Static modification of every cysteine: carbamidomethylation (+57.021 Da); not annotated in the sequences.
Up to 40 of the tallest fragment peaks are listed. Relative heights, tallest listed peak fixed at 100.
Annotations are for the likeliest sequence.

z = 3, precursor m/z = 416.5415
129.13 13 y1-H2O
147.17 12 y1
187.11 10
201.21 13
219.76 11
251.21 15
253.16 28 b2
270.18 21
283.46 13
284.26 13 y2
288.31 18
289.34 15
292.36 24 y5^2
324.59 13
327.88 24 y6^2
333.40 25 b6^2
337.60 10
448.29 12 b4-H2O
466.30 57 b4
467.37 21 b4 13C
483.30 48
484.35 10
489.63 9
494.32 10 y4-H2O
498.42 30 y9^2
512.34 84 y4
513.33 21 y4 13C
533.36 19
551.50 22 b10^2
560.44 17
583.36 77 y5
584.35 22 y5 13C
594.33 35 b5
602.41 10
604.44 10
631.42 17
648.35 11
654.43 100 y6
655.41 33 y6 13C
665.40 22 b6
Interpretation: DHNVQAADLHK (secure, 99%)
Formula: C52H82N18O18 | Calculated monoisotopic mass: 1246.6054 Da | Precursor error: -2.2 ppm | Explained intensity: 70% | Bonds covered: 7 of 10 | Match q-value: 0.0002 | From protein: 2-oxoglutarate-dependent ethylene/succinate-forming enzyme (B9G79_16060, A0A1Z3NBX3) | Species: Bdellovibrio bacteriovorus | Residues the ladder does not order: D1-H2, N3-V4, D8-L9

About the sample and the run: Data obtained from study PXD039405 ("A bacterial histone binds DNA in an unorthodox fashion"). Conditions of this sample: organism: Bdellovibrio bacteriovorus; material: cells; extract: sucrose gradient top fraction (soluble cytosolic proteins); method: LTQ Orbitrap Velos, CID, 120 min stepped gradient. Protease for the digest: trypsin. Precursor fragmentation: CID. Fragments were measured at unit resolution, so match them within 0.5 m/z.